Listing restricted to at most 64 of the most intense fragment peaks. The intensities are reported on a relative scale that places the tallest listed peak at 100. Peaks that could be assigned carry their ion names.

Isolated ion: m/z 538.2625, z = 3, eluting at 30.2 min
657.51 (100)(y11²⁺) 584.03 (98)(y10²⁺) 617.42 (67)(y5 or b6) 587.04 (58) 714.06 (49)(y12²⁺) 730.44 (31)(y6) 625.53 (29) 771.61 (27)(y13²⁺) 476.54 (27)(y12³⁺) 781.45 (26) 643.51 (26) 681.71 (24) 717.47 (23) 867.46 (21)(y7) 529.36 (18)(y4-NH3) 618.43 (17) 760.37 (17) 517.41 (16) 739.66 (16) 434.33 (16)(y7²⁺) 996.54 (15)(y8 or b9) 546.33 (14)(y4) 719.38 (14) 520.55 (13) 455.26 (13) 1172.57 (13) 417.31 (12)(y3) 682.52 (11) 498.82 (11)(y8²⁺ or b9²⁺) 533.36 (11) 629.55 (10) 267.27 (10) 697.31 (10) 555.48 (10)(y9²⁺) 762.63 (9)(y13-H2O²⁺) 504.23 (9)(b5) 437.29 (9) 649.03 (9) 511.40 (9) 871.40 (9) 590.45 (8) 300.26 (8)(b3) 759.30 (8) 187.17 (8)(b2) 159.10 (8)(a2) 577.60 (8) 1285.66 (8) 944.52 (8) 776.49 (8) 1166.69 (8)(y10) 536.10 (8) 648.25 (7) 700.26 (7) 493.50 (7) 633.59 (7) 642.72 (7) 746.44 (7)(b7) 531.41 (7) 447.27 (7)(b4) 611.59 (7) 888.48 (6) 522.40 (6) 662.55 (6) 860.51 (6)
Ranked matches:
- ADLM(+15.99)GLEHIAENQR (0.99)
PTMs: oxidation on M4
Formula: C66H109N21O24S
Theoretical neutral mass: 1611.7675 Da
Mass error: -1.1 ppm
Matched intensity: 53%
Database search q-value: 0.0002
Observed mass: 1611.766 Da
Order not shown by the fragments: L6-E7, I9-A10, N12-R14

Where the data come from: Cell pellet bead-beaten in RIPA buffer; proteins separated on 3-8% Tris-acetate gel, silver-stained, sliced by size range, reduced, alkylated, trypsin-digested in gel; nanoLC-MS/MS on Orbitrap Fusion Lumos. Conditions of this sample: run type: fraction series; organism: Candidatus Nanohaloarchaeum antarcticus with Halorubrum lacusprofundi (enrichment co-culture); material: cells (whole cell protein extract); extract: SDS-PAGE gel slice, in-gel trypsin digest; fraction: gel slice 52-95 kDa. Digestion: trypsin. Mass spectrometer: Orbitrap Fusion Lumos. Fragment tolerance: 0.5 m/z.